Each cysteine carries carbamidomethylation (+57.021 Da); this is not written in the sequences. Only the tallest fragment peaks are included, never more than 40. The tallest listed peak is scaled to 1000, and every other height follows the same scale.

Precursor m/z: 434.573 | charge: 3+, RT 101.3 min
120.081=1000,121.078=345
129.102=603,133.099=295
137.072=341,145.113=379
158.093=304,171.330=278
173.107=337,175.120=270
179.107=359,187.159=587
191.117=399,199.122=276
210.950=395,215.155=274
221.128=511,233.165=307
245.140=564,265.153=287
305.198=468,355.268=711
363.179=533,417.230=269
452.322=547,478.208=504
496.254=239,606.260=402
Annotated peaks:
immonium F: 120.081
y1-NH3: 158.093
y1: 175.120
b3: 355.268
y3: 363.179
b4: 452.322
y4: 478.208
y5: 606.260
Interpretation: KIIPPFQDGMR, 0.99
PTMs: none
Chemical formula: C59H96N16O15S
Precursor neutral mass: 1300.697 Da

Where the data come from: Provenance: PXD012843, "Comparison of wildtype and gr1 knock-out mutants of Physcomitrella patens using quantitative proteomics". Species: Physcomitrium patens. The proteins had been digested by trypsin. How were the spectra acquired? On Q Exactive, using HCD.